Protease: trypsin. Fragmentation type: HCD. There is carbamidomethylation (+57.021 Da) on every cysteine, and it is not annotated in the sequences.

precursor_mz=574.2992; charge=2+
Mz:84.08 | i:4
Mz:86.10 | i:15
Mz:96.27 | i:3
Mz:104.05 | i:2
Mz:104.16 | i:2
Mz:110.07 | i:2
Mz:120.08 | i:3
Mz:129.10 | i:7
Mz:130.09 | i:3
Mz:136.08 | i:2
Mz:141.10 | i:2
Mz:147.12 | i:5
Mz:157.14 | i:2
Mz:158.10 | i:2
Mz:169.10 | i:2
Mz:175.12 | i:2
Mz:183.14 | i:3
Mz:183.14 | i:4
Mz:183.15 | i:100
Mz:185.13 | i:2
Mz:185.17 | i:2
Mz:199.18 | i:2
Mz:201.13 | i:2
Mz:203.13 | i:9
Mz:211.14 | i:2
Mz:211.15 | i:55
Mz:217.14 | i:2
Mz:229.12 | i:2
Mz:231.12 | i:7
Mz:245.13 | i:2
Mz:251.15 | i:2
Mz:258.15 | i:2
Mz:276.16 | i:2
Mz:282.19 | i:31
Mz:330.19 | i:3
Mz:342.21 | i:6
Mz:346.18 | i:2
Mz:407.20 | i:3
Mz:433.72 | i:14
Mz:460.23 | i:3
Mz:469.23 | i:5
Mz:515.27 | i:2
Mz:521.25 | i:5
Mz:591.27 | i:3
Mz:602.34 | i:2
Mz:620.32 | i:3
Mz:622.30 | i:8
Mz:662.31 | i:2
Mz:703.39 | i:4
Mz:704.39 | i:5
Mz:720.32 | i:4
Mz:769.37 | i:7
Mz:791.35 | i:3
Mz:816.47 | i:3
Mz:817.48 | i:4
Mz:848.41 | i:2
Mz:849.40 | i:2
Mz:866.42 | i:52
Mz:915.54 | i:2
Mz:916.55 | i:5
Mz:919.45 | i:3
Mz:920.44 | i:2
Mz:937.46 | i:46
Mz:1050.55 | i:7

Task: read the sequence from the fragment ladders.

With a charge of 2+, the precursor at m/z 574.2992 amounts to 1146.584 Da as a neutral molecule.

y series read C-terminus first; origin at water plus a proton (19.018):
y1 147.12: +128.10 = K
y2 276.16: +129.04 = E
y3 407.20: +131.04 = M
y4 521.25: +114.05 = N
y5 622.30: +101.05 = T
y6 769.37: +147.07 = F
y7 866.42: +97.05 = P
y8 937.46: +71.04 = A
y9 1050.55: +113.09 = L/I
Remaining mass between the last y ion and MH+: 97.04 = P

Take a proton (1.007) as the start and read the b series from the N-terminus:
b2 211.15: +210.14 = possibly L/I + P (order not shown)
b3 282.19: +71.04 = A

The matched peptide reads PIAPFTNMEK and has a calculated mass of 1146.574 Da. The masses do not tell L from I, so that choice is not read from the ladders.

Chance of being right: 0.99
Interpreted peaks:
- a2, 183.15
- b2, 211.15
- y7, 866.42
- y8, 937.46
- b3, 282.19
- immonium L/I, 86.10
- y7²⁺, 433.72
- y5, 622.30
- y9, 1050.55
- y1-H2O, 129.10
- y6, 769.37
- y4, 521.25
- y1, 147.12
- y8²⁺, 469.23
- immonium K-NH3, 84.08
- internal PFTNME, 720.32
- y3, 407.20
- immonium F, 120.08
- y8-H2O²⁺, 460.23
- internal PFTNM, 591.27
- y1-NH3, 130.09
- y8-H2O, 919.45
- immonium M, 104.05
- internal PFT, 346.18
- y8-NH3, 920.44
- internal AP, 169.10
- y7-H2O, 848.41
- internal IA-CO, 157.14
- y7-NH3, 849.40
- internal AP-CO, 141.10
- y2-H2O, 258.15
- y2, 276.16
- internal PF, 245.13
- internal IA, 185.13
- internal PF-CO, 217.14